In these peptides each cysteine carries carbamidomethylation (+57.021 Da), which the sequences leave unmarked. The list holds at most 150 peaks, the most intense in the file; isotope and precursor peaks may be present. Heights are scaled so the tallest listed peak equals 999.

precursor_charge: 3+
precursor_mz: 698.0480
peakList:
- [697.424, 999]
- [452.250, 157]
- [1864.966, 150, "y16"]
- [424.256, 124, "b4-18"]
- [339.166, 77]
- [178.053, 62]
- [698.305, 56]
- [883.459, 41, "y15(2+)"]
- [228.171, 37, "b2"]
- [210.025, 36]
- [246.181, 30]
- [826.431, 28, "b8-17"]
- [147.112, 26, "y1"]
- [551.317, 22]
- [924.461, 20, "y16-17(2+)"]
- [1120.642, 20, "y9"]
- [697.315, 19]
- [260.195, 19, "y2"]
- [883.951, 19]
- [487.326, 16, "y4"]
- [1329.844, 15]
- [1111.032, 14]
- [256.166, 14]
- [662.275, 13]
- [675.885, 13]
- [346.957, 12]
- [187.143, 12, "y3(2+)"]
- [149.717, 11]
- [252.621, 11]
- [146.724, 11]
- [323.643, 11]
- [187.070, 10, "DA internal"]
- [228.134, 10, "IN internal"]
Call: VKVDASDKETQQYINLIK (prob. 0.90)
Elemental formula: C92H154N24O31 | Precursor error: +0.5 ppm | Explained intensity: 24% | Backbone bonds with an ion: 7 of 17 | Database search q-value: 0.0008 | Precursor neutral mass: 2091.122 Da

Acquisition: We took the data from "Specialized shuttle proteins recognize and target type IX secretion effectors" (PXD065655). Sample species: Flavobacterium johnsoniae. Sample conditions: strain: CJ1827 (streptomycin-resistant derivative of ATCC 17061); material: cell lysate; medium: Casitone Yeast Extract (CYE); extract: anti-GFP co-immunoprecipitation after DSSO cross-linking. Digestion of the proteins employed trypsin. Measurements were performed with Q Exactive Plus as the instrument. Fragment m/z values are singly charged equivalents where a charge could be assigned, and as recorded otherwise.